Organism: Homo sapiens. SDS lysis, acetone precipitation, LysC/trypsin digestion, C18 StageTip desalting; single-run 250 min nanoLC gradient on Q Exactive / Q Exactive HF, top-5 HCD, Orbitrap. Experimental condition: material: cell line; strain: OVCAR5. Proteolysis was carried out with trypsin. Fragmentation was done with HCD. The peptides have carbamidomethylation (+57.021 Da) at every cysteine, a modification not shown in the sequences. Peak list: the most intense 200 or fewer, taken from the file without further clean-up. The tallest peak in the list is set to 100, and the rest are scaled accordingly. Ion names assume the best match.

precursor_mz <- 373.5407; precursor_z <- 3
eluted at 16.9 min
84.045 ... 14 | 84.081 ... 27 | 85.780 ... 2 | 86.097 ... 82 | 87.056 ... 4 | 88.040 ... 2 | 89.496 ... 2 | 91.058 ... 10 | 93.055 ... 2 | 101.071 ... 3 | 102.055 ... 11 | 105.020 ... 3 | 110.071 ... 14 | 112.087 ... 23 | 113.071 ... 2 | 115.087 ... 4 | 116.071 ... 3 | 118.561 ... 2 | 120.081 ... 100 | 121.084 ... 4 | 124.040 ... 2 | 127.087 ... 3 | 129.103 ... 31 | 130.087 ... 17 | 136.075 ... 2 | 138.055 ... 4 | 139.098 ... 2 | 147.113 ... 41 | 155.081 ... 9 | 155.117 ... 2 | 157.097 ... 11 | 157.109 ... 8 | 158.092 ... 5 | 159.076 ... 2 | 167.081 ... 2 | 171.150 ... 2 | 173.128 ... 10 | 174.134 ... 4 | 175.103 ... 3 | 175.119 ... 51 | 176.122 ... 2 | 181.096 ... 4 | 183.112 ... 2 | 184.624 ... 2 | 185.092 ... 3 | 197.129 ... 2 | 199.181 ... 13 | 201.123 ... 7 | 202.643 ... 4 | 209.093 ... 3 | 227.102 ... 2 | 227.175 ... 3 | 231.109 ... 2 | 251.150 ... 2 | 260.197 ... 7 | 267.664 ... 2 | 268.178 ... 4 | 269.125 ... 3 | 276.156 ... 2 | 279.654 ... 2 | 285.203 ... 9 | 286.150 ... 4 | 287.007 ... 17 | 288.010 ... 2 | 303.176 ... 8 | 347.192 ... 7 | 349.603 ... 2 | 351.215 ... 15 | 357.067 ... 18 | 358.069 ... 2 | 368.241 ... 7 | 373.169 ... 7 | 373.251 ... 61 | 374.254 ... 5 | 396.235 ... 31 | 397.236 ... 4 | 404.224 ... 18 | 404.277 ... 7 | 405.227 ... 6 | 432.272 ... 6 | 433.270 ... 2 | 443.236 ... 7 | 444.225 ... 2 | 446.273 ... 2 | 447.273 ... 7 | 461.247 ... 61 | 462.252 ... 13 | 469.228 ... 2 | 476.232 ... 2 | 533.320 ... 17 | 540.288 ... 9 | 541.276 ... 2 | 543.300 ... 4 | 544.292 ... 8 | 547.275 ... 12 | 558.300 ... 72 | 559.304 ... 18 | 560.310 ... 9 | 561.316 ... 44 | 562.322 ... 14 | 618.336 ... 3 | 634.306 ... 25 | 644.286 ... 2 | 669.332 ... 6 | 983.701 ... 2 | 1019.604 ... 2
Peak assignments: 84.045: Imm-E-H2O, 84.081: Imm-K-NH3, 101.071: Imm-Q, 102.055: Imm-E, 112.087: Imm-R-NH3, 120.081: Imm-F, 121.084: Imm-F M+1, 127.087: internal PG-CO, 155.081: internal PG, 157.109: y(1)-H2O, 158.092: y(1)-NH3, 159.076: internal GT, 175.119: y(1), 176.122: y(1) M+1, 209.093: internal EP-H2O, 227.102: internal EP, 268.178: b(2)-NH3, 279.654: y(5) 2+, 285.203: b(2), 286.150: y(2)-NH3, 303.176: y(2), 404.224: y(3), 404.277: a(3), 405.227: y(3) M+1, 432.272: b(3), 443.236: y(4)-H2O, 444.225: y(4)-NH3, 461.247: y(4), 462.252: y(4) M+1, 533.320: a(4), 540.288: y(5)-H2O, 541.276: y(5)-NH3, 543.300: b(4)-H2O, 544.292: b(4)-NH3, 558.300: y(5), 559.304: y(5) M+1, 560.310: y(5) M+2, 561.316: b(4), 562.322: b(4) M+1, 669.332: y(6)-H2O
Proposed peptide: RKFEPGTQR, 80% / KRFEPGTQR, 15%
Neutral mass: 1117.600 Da